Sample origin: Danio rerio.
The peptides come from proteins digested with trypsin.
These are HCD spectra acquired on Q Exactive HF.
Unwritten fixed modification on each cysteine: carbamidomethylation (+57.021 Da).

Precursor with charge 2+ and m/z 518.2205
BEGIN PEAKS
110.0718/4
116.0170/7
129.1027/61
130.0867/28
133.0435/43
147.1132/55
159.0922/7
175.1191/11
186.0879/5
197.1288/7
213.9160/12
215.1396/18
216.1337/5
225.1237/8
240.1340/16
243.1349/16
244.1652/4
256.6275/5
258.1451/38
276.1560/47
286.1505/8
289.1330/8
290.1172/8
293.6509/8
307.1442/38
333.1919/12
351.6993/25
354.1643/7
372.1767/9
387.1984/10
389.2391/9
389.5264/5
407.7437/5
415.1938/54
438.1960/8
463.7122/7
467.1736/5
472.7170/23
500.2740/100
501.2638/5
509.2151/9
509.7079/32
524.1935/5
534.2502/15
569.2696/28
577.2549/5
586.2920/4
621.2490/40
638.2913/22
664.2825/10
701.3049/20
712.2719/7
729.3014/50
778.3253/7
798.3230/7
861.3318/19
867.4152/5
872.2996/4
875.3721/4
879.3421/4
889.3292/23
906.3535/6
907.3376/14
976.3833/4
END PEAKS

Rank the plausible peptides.
#1 REEPGCCK	99%

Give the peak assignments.
129.10 y1-H2O+; 130.09 y1-NH3+; 133.04 C(cam) immonium; 147.11 y1+; 256.63 b4++; 286.15 b2+; 289.13 y2-H2O+; 290.12 y2-NH3+; 307.14 y2+; 387.20 a3+; 415.19 b3+; 467.17 y3+; 509.22 prec-H2O++; 509.71 prec-NH3++; 524.19 y4+; 569.27 b5+; 621.25 y5+; 701.30 a6+; 712.27 b6-NH3+; 729.30 b6+; 861.33 y7-H2O+; 872.30 b7-NH3+; 879.34 y7+; 889.33 b7+

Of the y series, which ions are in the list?
y1, y2, y3, y4, y5 and y7.

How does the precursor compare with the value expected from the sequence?
The calculated m/z comes out at 518.2210, for an error of -0.9 ppm.